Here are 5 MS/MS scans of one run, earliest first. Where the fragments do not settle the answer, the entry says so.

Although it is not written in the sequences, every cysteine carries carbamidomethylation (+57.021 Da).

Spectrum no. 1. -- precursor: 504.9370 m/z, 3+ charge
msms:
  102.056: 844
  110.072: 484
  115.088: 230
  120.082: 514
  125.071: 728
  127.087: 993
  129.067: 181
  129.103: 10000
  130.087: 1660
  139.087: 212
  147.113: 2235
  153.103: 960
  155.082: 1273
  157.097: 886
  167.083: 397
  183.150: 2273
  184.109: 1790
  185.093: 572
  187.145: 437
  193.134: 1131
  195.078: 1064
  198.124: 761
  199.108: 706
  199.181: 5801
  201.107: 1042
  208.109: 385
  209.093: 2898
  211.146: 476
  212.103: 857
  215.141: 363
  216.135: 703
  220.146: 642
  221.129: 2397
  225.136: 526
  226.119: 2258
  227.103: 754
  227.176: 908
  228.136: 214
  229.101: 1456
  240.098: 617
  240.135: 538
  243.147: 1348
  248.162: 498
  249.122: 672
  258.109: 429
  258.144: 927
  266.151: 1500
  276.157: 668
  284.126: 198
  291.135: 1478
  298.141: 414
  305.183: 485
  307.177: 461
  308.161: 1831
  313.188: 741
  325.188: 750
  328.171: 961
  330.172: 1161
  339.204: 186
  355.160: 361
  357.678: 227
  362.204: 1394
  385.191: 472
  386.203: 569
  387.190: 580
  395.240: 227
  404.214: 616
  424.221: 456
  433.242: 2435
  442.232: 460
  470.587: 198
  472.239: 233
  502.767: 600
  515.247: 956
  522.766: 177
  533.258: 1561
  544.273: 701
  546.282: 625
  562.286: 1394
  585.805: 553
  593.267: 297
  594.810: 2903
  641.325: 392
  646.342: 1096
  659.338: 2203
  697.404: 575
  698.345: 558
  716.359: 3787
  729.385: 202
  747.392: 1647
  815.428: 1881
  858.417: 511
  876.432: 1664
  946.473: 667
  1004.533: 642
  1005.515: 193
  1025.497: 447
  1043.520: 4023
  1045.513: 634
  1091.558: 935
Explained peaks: y1 (147.113); y2 (248.162); y3 (305.183); y4 (362.204); y5 (433.242); y6 (562.286); y7 (659.338); y7^2+ (330.172); y8 (716.359); y9 (815.428); y10 (946.473); y11 (1043.520); b2 (227.176); b6 (697.404); y1-18 (129.103); y1-17 (130.087); y6-18 (544.273); y7-18 (641.325); y8-18 (698.345); a2 (199.181); internal EAG-18 (240.098); internal EAG (258.109); internal GPE (284.126); internal PEA (298.141); internal PMV (328.171); internal GPEA (355.160); internal PMVG (385.191); Imm-E (102.056)
Candidates:
1) LINKPMVGPEAGGTK isolated at M+1 [0.55]
2) LIN(deam)KPMVGPEAGGTK [0.35]
The extra dalton could be deamidation or an isotope peak.

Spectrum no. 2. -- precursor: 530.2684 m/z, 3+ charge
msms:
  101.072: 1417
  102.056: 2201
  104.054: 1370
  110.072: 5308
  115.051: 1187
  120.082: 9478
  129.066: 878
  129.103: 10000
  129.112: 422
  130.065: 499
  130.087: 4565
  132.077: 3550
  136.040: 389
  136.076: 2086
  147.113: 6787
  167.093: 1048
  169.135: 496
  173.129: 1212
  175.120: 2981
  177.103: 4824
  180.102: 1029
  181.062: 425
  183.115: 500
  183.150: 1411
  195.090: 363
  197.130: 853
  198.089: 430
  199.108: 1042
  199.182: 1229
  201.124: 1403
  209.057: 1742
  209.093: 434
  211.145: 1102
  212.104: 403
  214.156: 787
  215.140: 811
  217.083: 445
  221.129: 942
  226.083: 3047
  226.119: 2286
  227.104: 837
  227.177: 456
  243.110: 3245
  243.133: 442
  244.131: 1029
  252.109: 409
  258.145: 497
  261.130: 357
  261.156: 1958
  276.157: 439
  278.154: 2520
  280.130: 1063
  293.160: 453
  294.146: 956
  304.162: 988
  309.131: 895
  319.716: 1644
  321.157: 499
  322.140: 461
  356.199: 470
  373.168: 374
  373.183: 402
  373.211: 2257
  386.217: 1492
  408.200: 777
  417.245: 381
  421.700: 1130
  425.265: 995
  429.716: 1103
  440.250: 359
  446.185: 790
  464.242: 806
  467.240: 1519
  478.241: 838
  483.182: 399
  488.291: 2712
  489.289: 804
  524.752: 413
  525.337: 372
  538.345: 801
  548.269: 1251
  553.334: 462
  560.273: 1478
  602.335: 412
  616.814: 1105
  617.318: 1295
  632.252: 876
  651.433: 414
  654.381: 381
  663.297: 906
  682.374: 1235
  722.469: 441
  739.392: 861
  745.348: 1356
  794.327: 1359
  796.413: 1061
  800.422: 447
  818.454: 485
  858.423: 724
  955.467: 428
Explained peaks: y1 (147.113); y2 (278.154); y4 (488.291); y5 (602.335); y6 (739.392); y7 (796.413); y8^2+ (467.240); y9^2+ (524.752); y10^2+ (560.273); y11^2+ (616.814); b2 (243.110); b3 (356.199); y1-18 (129.103); y1-17 (130.087); y2-17 (261.130); y5-17^2+ (293.160); b2-17 (226.083); internal GHN (309.131); Imm-Q (101.072); Imm-M (104.054); Imm-H (110.072); y11^2+ isotope (617.318)
Candidates:
1) NQLLADHGHNPLMK isolated at M+1 [0.85]

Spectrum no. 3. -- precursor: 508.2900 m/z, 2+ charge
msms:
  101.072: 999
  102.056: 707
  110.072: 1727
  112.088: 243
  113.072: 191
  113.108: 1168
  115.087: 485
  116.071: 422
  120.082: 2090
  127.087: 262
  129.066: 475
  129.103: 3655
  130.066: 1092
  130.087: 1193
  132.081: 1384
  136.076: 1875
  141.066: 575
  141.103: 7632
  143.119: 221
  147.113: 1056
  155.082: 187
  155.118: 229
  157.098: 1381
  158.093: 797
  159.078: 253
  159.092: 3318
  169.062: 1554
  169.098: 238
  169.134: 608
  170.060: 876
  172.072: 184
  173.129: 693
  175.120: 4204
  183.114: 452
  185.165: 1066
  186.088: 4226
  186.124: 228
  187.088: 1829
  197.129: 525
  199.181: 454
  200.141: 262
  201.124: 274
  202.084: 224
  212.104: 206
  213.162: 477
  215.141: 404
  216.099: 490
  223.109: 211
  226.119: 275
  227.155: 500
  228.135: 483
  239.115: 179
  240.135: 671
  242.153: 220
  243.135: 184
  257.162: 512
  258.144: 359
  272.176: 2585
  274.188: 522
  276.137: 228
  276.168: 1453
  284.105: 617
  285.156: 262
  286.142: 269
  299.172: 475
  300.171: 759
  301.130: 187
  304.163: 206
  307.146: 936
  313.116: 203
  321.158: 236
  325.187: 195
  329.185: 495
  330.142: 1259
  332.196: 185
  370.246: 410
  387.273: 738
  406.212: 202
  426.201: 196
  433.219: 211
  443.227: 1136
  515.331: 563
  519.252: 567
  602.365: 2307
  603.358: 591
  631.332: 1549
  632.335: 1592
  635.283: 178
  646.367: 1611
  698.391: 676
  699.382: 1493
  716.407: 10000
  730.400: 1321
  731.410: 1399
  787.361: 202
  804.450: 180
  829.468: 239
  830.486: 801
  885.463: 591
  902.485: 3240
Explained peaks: y1 (175.120); y2 (274.188); y3 (387.273); y4 (515.331); y5 (602.365); y6 (716.407); y7 (902.485); b2 (300.171); y1-17 (158.093); y2-17 (257.162); y3-17 (370.246); y6-18 (698.391); y6-17 (699.382); y7-17 (885.463); a2 (272.176); internal SQL (329.185); internal NSQ (330.142); internal NSQL (443.227); Imm-Q (101.072); Imm-R-17 (112.088); Imm-W (159.092)
Candidates:
1) IWNSQLVR [0.99]

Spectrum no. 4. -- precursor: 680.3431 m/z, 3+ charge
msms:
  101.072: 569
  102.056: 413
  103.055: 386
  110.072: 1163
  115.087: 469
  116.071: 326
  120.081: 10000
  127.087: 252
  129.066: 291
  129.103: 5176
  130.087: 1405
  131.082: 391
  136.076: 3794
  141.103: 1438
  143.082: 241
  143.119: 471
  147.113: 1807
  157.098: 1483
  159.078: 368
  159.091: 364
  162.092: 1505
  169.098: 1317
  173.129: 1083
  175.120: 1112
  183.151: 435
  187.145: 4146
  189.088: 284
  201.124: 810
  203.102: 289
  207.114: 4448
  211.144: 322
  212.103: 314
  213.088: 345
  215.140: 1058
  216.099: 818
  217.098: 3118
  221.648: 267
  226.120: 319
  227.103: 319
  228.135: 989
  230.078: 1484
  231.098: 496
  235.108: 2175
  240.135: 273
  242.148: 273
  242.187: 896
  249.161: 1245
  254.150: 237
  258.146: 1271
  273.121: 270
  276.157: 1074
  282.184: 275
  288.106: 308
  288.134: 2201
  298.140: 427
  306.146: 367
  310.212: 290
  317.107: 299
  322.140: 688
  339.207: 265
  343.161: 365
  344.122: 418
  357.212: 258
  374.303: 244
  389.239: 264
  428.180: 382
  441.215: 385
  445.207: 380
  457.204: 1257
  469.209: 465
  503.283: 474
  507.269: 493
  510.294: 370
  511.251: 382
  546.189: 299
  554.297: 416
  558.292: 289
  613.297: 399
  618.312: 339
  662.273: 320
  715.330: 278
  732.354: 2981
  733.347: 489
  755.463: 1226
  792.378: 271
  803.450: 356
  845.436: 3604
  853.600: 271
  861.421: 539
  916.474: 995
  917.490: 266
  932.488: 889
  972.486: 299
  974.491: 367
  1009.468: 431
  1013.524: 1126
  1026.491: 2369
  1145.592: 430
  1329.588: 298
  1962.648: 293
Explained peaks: y1 (147.113); y2 (276.157); y3 (389.239); y4 (503.283); y5 (618.312); y6 (732.354); y7 (845.436); y8 (916.474); y9 (1013.524); y9^2+ (507.269); b2 (235.108); b3 (306.146); b4 (469.209); b9 (1026.491); y1-18 (129.103); y1-17 (130.087); y2-18 (258.146); y6-17 (715.330); b2-18 (217.098); b3-18 (288.134); b9-17 (1009.468); a2 (207.114); a4 (441.215); internal SA-28 (131.082); internal PA-28 (141.103); internal SA (159.078); internal PA (169.098); internal NP (212.103); internal LN (228.135); internal ND (230.078); internal IK (242.187); internal PAL (282.184); internal SAY (322.140); internal LND (343.161); internal NDN (344.122); internal IKN(deam) (357.212); internal KN(deam)SN (445.207); internal LNDN (457.204); internal PALND (511.251); Imm-E (102.056); Imm-F (120.081); Imm-Y (136.076)
Candidates:
1) FSAYIKN(deam)SNPALNDNLEK [0.65]
2) FSAYIKNSN(deam)PALNDNLEK [0.35]
Too few site-determining ions to place the modification firmly.

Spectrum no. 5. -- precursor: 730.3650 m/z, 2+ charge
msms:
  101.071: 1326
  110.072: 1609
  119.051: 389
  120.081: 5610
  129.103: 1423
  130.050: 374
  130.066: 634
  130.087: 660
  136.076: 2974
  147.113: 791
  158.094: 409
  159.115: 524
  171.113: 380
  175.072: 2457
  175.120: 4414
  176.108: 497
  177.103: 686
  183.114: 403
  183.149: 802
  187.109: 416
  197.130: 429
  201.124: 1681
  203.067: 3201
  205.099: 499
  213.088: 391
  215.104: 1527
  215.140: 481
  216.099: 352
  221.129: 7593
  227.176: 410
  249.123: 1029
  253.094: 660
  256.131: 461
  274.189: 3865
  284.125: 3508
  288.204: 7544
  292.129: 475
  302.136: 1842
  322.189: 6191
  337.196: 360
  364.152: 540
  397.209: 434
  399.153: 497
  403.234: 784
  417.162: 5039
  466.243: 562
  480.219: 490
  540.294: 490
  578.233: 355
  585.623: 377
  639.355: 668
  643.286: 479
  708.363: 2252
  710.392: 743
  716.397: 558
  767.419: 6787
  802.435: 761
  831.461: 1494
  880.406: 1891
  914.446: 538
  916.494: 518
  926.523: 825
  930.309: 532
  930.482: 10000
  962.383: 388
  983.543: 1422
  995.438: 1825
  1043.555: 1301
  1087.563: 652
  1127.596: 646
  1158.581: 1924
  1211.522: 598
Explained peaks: y1 (175.120); y2 (288.204); y3 (403.234); y4 (540.294); y5 (639.355); y6 (710.392); y7 (767.419); y8 (930.482); y9 (1043.555); y10 (1158.581); b2 (203.067); b3 (302.136); b4 (417.162); y1-17 (158.094); b3-18 (284.125); b4-18 (399.153); a2 (175.072); internal SV-28 (159.115); internal AV (171.113); internal SV (187.109); internal VD (215.104); internal HD (253.094); internal YGA (292.129); Imm-H (110.072); Imm-Y (136.076)
Candidates:
1) DSVDIYGAVHDLR [0.99]

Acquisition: The sample was taken from Homo sapiens. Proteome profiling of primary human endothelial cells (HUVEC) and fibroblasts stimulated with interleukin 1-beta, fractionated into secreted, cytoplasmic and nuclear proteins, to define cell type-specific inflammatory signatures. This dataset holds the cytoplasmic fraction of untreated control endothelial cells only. Experimental condition: strain: HUVEC (primary human umbilical vein endothelial cells); material: endothelial cells; extract: cytoplasmic protein fraction; treatment: untreated control; method: Q Exactive, data-dependent acquisition, label-free. Protein cleavage by trypsin. Fragmentation: HCD.